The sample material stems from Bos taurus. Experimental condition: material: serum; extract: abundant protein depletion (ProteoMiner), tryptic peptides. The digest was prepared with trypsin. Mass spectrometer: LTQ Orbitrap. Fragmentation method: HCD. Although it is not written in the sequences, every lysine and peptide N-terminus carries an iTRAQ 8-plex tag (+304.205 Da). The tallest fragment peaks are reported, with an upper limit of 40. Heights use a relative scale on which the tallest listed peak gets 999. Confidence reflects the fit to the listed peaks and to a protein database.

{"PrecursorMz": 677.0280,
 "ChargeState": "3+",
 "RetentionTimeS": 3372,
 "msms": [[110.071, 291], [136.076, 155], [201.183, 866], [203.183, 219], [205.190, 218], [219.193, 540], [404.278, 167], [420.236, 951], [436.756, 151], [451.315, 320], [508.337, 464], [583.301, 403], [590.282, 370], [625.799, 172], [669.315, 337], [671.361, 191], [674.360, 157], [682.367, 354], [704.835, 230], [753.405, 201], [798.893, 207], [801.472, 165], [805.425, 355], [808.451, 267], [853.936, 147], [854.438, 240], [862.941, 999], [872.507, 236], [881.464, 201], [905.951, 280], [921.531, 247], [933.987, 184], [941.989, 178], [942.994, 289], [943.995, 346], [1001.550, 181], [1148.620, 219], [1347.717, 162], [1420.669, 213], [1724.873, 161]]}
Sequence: not identified
Observed mass: 2028.062 Da